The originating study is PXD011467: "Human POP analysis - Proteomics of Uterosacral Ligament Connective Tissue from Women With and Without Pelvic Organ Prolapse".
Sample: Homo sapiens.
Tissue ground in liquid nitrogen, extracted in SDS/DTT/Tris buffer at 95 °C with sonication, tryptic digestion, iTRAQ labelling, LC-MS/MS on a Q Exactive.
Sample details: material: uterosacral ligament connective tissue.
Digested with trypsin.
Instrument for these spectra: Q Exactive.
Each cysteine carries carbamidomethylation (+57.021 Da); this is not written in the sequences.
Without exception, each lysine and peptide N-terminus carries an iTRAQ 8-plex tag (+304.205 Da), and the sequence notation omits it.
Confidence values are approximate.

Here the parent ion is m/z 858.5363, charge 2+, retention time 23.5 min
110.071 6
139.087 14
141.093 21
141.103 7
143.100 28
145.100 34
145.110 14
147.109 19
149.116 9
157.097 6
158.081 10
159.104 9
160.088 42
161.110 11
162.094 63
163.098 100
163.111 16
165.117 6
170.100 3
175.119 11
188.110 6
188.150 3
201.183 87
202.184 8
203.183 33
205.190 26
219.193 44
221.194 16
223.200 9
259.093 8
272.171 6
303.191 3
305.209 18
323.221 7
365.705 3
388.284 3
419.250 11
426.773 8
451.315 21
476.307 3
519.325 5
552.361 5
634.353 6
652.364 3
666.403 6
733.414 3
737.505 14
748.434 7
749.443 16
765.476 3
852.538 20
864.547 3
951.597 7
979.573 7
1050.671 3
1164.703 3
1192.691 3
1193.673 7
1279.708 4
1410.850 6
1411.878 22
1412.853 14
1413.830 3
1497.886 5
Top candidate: KDVVNTK - probable, 90%
PTMs: only the fixed ones; Elemental formula: C55[13C]21H134N19[15N]3O21; Precursor mass error: -7.5 ppm; Backbone bonds with an ion: 6 of 6; Protein's organism: Homo sapiens; Precursor neutral mass: 1715.058 Da
Fragment ions:
110.071 6 ?
139.087 14 ?
141.093 21 ?
141.103 7 ?
143.100 28 ?
145.100 34 ?
145.110 14 ?
147.109 19 ?
149.116 9 ?
157.097 6 ?
158.081 10 ?
159.104 9 ?
160.088 42 ?
161.110 11 ?
162.094 63 ?
163.098 100 ?
163.111 16 ?
165.117 6 ?
170.100 3 ?
175.119 11 ?
188.110 6 ?
188.150 3 ?
201.183 87 ?
202.184 8 ?
203.183 33 ?
205.190 26 ?
219.193 44 ?
221.194 16 ?
223.200 9 ?
259.093 8 ?
272.171 6 ?
303.191 3 ?
305.209 18 whole tag
323.221 7 ?
365.705 3 ?
388.284 3 ?
419.250 11 ?
426.773 8 ?
451.315 21 y1
476.307 3 ?
519.325 5 ?
552.361 5 y2
634.353 6 ?
652.364 3 ?
666.403 6 y3
733.414 3 ?
737.505 14 b1
748.434 7 y4-NH3
749.443 16 ?
765.476 3 y4
852.538 20 b2
864.547 3 y5
951.597 7 b3
979.573 7 y6
1050.671 3 b4
1164.703 3 b5
1192.691 3 ?
1193.673 7 ?
1279.708 4 ?
1410.850 6 ?
1411.878 22 ?
1412.853 14 ?
1413.830 3 ?
1497.886 5 ?